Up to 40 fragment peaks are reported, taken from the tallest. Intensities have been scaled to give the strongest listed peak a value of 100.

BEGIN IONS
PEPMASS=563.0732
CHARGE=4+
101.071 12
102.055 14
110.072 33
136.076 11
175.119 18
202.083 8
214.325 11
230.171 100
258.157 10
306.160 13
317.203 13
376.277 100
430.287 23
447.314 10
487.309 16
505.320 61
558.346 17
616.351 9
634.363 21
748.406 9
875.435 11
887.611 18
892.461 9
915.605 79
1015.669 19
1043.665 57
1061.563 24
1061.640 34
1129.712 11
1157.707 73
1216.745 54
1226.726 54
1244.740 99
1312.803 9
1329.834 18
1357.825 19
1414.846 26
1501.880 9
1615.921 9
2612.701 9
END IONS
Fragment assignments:
  230.171 intact tag
  376.277 y(1)
  1244.740 b(7)
  915.605 b(4)
  1157.707 b(6)
  505.320 y(2)
  1043.665 b(5)
  1216.745 a(7)
  1226.726 b(7)-H2O
  1414.846 b(9)
  430.287 b(2)
  634.363 y(3)
  1015.669 a(5)
  1357.825 b(8)
  1329.834 a(8)
  887.611 a(4)
  558.346 b(3)
  487.309 y(2)-H2O
  102.055 E immonium
  317.203 b(1)
  101.071 Q immonium
  875.435 y(6)-NH3
  1129.712 a(6)
  748.406 y(4)
  616.351 y(3)-H2O
  892.461 y(6)
  1615.921 b(11)
  1501.880 b(10)
  202.083 internal NS
Best match: [TMT6plex]-SIQK[TMT6plex]QNSLGSNEEK[TMT6plex] - almost certain
Modified residues: a TMT 6/10/11-plex tag on the N-terminus, a TMT 6/10/11-plex tag on K4 and a TMT 6/10/11-plex tag on K14
Molecular formula: C87[13C]12H168N23[15N]3O32
Theoretical neutral mass: 2248.2632 Da
Error: +0.2 ppm
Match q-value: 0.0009
Protein: WW domain-binding protein 4 (WBP4, O75554)
Location: 271-284
Measured neutral mass: 2248.264 Da
Order not fixed by the main ion series: none

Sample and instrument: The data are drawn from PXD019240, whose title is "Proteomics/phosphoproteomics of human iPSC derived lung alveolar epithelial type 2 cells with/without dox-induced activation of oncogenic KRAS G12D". Sample source (organism): Homo sapiens. Proteins were digested with trypsin. Measurements were performed with Q Exactive HF-X as the instrument. The software merged each recognised isotope cluster into one peak at charge 1.